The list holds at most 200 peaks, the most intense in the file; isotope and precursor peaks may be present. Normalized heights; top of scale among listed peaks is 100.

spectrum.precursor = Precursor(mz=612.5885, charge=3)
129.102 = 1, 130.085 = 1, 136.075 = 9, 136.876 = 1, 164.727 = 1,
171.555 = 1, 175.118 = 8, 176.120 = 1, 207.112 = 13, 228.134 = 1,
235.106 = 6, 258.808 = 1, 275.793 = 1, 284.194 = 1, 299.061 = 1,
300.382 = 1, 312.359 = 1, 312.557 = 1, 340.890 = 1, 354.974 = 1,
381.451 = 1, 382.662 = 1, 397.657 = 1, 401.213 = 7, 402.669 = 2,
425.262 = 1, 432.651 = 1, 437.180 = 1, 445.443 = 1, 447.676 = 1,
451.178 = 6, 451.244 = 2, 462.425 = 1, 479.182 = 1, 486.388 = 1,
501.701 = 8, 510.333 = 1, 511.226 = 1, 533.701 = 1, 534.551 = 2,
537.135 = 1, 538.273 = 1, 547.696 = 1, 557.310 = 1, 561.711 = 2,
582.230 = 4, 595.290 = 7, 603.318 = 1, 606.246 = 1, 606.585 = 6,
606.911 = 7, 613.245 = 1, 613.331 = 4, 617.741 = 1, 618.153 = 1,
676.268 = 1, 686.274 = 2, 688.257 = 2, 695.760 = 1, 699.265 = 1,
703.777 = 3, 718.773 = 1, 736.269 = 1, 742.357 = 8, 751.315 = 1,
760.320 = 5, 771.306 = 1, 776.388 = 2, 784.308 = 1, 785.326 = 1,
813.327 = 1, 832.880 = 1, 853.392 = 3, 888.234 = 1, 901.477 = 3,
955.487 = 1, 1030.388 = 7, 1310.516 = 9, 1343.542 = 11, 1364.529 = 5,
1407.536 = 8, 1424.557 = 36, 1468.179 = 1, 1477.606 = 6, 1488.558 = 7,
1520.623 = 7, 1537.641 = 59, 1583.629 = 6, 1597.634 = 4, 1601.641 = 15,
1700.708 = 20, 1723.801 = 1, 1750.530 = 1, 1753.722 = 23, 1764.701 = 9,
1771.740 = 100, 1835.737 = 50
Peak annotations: 175.118: y1 +R, 401.213: y3 +PE, 538.273: y4 +H, 595.290: y5 +G, 742.357: y6 +F, 1488.558: y12, 1601.641: y13 +L, 534.551: y13^3, 1764.701: y14 +Y, 235.106: b2 +AY, 1310.516: y11-CH4SO, 1424.557: y12-CH4SO, 736.269: y12-NH3^2, 1537.641: y13-CH4SO, 1583.629: y13-H2O, 1700.708: y14-CH4SO, 1030.388: b9-CH4SO, 1597.634: b14-CH4SO, 207.112: a2, 606.585: prec-H2O^3, 606.911: prec-NH3^3, 1835.737: prec, 136.075: immonium Y, 176.120: y1 13C
Potential peptides:
#1 AYLNFM(ox)GNEFGHPER and a calcium ion in place of two protons (+37.947 Da), position not fixed by the fragments, 90%
Observed mass: 1834.744 Da

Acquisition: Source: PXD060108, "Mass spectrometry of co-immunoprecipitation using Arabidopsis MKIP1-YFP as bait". The specimen is from Arabidopsis thaliana. Experimental condition: strain: Col-0; extract: anti-YFP co-immunoprecipitate. The peptides result from digestion with trypsin. These spectra were measured on Q Exactive. Fragments with a clear isotope pattern were recalculated as singly charged ions.